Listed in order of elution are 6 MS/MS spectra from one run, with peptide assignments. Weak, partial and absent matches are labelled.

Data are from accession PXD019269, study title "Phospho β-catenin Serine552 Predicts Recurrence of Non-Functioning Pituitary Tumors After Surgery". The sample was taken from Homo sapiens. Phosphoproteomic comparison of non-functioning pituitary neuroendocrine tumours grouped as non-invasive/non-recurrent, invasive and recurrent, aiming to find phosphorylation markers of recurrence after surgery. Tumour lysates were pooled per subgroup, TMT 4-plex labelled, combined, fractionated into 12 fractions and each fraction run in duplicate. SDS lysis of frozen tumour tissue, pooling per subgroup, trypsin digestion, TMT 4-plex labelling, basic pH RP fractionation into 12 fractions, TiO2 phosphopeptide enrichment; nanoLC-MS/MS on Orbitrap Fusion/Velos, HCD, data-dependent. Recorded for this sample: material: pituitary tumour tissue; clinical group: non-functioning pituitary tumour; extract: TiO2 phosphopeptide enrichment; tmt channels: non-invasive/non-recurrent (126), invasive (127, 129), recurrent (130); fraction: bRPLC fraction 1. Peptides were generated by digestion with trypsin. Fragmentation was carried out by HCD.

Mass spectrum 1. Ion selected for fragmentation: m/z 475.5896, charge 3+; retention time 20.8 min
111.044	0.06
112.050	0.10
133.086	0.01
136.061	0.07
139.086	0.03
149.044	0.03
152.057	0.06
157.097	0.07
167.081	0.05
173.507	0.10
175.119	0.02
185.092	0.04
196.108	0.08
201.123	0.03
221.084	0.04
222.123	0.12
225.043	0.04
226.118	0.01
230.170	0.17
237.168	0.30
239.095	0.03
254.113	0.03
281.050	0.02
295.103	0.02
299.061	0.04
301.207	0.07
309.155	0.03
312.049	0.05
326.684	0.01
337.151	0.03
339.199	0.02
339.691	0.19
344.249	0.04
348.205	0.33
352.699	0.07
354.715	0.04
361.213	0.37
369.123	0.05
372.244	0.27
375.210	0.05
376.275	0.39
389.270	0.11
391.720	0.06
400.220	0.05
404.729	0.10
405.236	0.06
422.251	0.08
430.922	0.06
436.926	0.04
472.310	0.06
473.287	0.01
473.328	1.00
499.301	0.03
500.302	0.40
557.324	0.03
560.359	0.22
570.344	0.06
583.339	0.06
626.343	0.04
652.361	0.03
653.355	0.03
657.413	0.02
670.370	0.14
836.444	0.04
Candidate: [TMT6plex]-AAQTS[Phospho]PSPK[TMT6plex]
How sure: 0.85
Other candidates: [TMT6plex]-AAQT[Phospho]SPSPK[TMT6plex] - 0.15
Positional isomers that this scan does not fully resolve.
Theoretical neutral mass: 1423.7478 Da; Matched intensity: 53%; Protein's organism: Homo sapiens; Order not shown by the fragments: T4-S5
Peaks accounted for (best match): 376.28 (y1), 473.33 (y2), 237.17 (y2 2+), 560.36 (y3), 657.41 (y4), 309.16 (y6 3+), 301.21 (b1), 372.24 (b2), 500.30 (b3), 583.34 (b4-H2O), 670.37 (b5-H3PO4), 344.25 (a2), 472.31 (a3), 157.10 (internal PS-CO), 167.08 (internal PS-H2O), 185.09 (internal PS), 230.17 (cleaved tag)

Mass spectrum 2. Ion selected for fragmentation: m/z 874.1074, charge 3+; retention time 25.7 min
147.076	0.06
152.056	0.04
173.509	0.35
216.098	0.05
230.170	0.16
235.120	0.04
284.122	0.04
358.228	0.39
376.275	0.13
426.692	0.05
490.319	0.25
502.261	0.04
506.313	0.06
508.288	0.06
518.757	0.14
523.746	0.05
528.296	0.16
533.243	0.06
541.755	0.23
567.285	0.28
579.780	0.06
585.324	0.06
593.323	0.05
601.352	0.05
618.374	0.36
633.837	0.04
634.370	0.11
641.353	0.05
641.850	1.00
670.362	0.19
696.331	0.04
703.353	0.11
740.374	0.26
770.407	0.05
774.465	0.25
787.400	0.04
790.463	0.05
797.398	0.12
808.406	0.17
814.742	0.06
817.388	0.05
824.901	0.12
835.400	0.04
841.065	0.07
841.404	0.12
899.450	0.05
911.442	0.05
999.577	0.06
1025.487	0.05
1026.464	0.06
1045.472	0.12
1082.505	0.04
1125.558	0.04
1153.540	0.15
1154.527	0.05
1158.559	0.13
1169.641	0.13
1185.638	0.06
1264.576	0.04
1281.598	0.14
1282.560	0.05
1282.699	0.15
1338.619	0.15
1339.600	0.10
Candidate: [TMT6plex]-GAP[Oxidation]GPDGNNGAQGP[Oxidation]P[Oxidation]GPQGVQGGK[TMT6plex]
How sure: 0.45
Other candidates: [TMT6plex]-GAP[Oxidation]GPDGNNGAQGPP[Oxidation]GP[Oxidation]QGVQGGK[TMT6plex] - 0.25
Positional isomers that this scan does not fully resolve.
Peaks accounted for (best match): 376.28 (y1), 490.32 (y3), 618.37 (y4), 774.47 (y6), 999.58 (y8), 1169.64 (y10), 585.32 (y10 2+), 1282.70 (y11), 641.85 (y11 2+), 670.36 (y12 2+), 358.23 (b2), 528.30 (b4), 740.37 (b6), 797.40 (b7), 911.44 (b8), 1025.49 (b9), 1082.51 (b10), 1153.54 (b11), 1281.60 (b12), 1338.62 (b13), 601.35 (y4-NH3), 1158.56 (y23-H2O 2+), 1264.58 (b12-NH3), 284.12 (internal GP[Oxidation]P[Oxidation]), 567.29 (internal PQGVQG), 230.17 (cleaved tag)

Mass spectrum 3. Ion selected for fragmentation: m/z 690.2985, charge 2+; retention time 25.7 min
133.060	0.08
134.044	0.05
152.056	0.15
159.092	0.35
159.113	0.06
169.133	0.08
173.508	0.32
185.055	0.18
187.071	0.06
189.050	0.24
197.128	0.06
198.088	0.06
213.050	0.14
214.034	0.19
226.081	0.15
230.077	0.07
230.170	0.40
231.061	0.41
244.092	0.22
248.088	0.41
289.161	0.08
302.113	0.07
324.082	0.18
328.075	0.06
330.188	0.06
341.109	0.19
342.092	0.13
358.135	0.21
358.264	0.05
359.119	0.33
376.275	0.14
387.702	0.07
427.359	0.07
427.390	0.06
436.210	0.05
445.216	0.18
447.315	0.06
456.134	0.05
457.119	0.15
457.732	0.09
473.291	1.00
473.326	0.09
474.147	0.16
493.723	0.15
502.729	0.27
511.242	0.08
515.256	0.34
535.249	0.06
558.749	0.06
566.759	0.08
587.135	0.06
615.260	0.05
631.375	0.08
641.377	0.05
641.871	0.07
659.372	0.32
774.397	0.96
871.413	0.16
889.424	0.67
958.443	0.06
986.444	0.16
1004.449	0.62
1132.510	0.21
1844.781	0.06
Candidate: K[TMT6plex]DWDDDQND
How sure: 0.90
Theoretical neutral mass: 1378.5840 Da; Matched intensity: 65%; Protein's organism: Homo sapiens; Order not shown by the fragments: K1-D2
Peaks accounted for: 134.04 (y1), 248.09 (y2), 473.29 (b2), 659.37 (b3), 774.40 (b4), 387.70 (b4 2+), 889.42 (b5), 445.22 (b5 2+), 1004.45 (b6), 502.73 (b6 2+), 1132.51 (b7), 566.76 (b7 2+), 230.08 (y2-H2O), 231.06 (y2-NH3), 358.14 (y3-H2O), 359.12 (y3-NH3), 474.15 (y4-NH3), 871.41 (b5-H2O), 436.21 (b5-H2O 2+), 986.44 (b6-H2O), 493.72 (b6-H2O 2+), 631.38 (a3), 244.09 (internal DQ), 302.11 (internal DW), 159.09 (immonium W), 230.17 (cleaved tag)

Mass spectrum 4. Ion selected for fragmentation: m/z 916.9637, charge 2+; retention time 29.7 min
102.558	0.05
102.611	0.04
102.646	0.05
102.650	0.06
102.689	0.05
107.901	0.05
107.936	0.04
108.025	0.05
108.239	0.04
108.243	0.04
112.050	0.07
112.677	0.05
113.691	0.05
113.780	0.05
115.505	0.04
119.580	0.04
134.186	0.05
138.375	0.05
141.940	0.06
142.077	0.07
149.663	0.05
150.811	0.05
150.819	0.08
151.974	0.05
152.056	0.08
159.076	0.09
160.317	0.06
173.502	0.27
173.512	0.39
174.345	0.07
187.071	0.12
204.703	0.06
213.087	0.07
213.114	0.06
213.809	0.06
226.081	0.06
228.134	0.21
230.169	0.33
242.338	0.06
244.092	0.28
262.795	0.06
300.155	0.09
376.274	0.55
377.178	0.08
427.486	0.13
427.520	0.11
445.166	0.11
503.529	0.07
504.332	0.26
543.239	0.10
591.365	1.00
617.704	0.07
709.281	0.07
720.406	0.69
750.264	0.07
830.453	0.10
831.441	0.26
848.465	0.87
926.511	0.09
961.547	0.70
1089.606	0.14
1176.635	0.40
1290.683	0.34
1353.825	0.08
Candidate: DALNENSQLQESQK[TMT6plex]
How sure: 0.99
Theoretical neutral mass: 1831.9115 Da; Matched intensity: 67%; Protein's organism: Homo sapiens; Order not shown by the fragments: D1-A2, N4-E5
Peaks accounted for: 376.27 (y1), 504.33 (y2), 591.37 (y3), 720.41 (y4), 848.47 (y5), 961.55 (y6), 1089.61 (y7), 1176.64 (y8), 1290.68 (y9), 187.07 (b2), 300.16 (b3), 543.24 (b5), 830.45 (y5-H2O), 831.44 (y5-NH3), 159.08 (a2), 226.08 (internal NE-H2O), 228.13 (internal LN), 244.09 (internal NE), 445.17 (internal NENS), 230.17 (cleaved tag)

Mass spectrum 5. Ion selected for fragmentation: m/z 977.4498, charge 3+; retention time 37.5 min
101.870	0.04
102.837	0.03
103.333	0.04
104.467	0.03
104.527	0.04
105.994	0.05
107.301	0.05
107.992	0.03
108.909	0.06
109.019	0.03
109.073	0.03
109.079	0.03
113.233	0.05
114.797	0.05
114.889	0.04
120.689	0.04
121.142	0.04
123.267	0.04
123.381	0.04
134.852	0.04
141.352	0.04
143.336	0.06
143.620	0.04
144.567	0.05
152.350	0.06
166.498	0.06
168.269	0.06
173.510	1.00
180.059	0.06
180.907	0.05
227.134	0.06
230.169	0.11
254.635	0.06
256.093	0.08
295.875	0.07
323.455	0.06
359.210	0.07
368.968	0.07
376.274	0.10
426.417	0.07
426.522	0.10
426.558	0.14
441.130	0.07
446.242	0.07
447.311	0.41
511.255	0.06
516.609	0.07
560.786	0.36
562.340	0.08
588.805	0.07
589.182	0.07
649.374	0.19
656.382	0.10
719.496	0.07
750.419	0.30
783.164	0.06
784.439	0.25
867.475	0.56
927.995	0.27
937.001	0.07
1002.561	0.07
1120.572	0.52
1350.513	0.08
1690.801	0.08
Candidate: [TMT6plex]-ESPLQT[Phospho]PTEDGSEEPGSETSDAK[TMT6plex] picked at isotope +1
How sure: 0.90
Theoretical neutral mass: 2928.3167 Da; Matched intensity: 43%; Protein's organism: Homo sapiens; Order not shown by the fragments: P3-L4, T6-E14, P15-E18
Peaks accounted for: 376.27 (y1), 447.31 (y2), 562.34 (y3), 649.37 (y4), 750.42 (y5), 1120.57 (y9), 560.79 (y9 2+), 359.21 (b1), 446.24 (b2), 656.38 (b4), 784.44 (b5), 867.48 (b6-H3PO4), 230.17 (cleaved tag)

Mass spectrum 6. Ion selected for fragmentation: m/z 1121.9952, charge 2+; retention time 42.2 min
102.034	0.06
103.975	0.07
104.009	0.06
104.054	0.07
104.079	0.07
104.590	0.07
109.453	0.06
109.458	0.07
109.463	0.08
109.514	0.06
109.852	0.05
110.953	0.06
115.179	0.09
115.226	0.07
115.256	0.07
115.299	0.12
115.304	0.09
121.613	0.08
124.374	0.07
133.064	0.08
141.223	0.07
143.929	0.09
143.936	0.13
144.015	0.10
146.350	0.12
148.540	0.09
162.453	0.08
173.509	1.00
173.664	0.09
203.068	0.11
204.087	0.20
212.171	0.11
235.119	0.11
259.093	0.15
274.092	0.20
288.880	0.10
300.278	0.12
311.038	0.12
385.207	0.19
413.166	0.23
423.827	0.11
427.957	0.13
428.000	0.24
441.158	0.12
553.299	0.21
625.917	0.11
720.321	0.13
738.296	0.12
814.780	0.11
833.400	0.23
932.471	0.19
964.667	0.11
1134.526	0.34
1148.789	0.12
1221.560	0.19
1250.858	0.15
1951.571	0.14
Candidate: [TMT6plex]-SNEC[Carbamidomethyl]LVSDSPEGSPALS[Phospho]PS picked at isotope +1
How sure: 0.65
Other candidates: [TMT6plex]-SNEC[Carbamidomethyl]LVSDSPEGS[Phospho]PALSPS picked at isotope +1 - 0.10; [TMT6plex]-SNEC[Carbamidomethyl]LVSDSPEGSPALSPS[Phospho] picked at isotope +1 - 0.05
Positional isomers that this scan does not fully resolve.
Peaks accounted for (best match): 720.32 (b4), 833.40 (b5), 932.47 (b6), 1134.53 (b8), 1221.56 (b9), 385.21 (y4-H3PO4), 553.30 (y6-H3PO4)